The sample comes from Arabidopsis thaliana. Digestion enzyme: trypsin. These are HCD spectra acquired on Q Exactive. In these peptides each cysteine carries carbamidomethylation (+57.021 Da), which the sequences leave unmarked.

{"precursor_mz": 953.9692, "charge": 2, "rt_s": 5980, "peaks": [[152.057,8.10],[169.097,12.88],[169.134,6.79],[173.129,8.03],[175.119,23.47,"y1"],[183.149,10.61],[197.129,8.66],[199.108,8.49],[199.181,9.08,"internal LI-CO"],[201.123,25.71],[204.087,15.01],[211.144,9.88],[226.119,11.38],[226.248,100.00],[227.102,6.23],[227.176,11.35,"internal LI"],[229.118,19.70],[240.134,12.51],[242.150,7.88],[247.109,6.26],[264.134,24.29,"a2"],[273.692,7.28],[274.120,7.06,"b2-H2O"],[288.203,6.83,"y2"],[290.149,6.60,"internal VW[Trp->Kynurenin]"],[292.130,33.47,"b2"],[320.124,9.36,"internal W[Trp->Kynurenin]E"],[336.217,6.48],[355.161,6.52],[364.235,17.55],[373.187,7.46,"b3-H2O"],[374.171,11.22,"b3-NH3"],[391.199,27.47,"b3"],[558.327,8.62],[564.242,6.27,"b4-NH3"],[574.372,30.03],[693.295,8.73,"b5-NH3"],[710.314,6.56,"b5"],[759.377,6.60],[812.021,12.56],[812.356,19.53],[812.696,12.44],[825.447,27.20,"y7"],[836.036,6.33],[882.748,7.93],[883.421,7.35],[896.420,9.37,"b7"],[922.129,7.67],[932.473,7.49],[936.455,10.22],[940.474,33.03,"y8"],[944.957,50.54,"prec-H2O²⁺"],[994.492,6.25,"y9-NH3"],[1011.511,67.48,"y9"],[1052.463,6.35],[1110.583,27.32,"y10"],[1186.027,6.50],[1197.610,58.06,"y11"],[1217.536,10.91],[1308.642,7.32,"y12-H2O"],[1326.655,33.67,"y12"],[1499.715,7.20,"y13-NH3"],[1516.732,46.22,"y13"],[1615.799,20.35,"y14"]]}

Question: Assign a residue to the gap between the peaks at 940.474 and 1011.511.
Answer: Between the peaks lies a gap of 71.037, matching alanine (A), for which the residue mass is 71.037.

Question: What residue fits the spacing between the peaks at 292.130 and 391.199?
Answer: A gap of 99.069 fits valine (V), residue mass 99.068.

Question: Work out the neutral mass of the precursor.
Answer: The value is 1905.924 Da, the product of (m/z − 1.00728) and 2.

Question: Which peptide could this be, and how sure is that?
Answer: QYVW[Trp->Kynurenin]ESVADSSSYLIR
Assignment confidence: good
Next best: -